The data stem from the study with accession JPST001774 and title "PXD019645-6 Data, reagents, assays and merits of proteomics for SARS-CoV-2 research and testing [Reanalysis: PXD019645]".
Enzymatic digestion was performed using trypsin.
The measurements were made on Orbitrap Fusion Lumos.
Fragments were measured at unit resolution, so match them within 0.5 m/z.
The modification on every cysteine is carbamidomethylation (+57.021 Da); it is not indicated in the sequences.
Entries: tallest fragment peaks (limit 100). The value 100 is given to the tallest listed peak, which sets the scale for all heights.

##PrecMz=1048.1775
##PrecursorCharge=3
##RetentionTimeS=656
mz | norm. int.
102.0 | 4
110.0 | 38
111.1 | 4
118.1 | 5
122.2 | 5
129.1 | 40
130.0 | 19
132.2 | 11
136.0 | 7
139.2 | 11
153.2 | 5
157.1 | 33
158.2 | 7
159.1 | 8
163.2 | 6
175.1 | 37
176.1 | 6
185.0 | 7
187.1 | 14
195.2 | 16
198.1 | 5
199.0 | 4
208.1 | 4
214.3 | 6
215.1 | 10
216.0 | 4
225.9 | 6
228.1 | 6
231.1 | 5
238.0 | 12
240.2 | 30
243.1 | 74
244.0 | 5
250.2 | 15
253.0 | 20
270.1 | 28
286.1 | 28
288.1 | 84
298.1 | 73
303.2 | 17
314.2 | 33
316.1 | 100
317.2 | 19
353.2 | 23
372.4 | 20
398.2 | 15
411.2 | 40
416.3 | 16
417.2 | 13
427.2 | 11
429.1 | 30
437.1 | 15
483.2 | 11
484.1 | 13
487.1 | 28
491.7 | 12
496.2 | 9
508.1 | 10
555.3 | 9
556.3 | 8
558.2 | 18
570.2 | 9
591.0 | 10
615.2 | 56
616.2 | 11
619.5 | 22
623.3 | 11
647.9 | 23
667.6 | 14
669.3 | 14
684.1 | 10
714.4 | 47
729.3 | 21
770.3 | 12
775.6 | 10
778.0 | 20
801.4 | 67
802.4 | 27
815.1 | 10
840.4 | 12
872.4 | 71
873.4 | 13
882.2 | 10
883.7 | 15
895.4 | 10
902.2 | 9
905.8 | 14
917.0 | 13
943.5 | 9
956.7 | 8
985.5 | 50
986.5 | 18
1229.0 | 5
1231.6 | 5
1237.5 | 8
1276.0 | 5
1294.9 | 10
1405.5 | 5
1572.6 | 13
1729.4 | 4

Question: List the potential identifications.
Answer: EWIEEKNQALNTDNYGHDLASVQALQR, 99%

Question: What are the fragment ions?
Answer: 102.0 [a1] | 110.0 [imm(H)] | 136.0 [imm(Y)] | 157.1 [y1-H2O] | 159.1 [imm(W)] | 175.1 [y1] | 286.1 [y2-NH3] | 288.1 [a2] | 298.1 [b2-H2O] | 303.2 [y2] | 316.1 [b2] | 398.2 [y3-H2O] | 411.2 [b3-H2O] | 416.3 [y3] | 429.1 [b3] | 487.1 [y4] | 558.2 [b4] | 615.2 [y5] | 616.2 [y5 M+1] | 619.5 [y11(2+)] | 647.9 [y12(2+)] | 669.3 [b5-H2O or b11-H2O(2+)] | 714.4 [y6] | 729.3 [y13(2+)] | 801.4 [y7] | 802.4 [y7 M+1] | 815.1 [b6] | 872.4 [y8] | 873.4 [y8 M+1] | 985.5 [y9] | 986.5 [y9 M+1] | 1229.0 [y22(2+)] | 1237.5 [y11]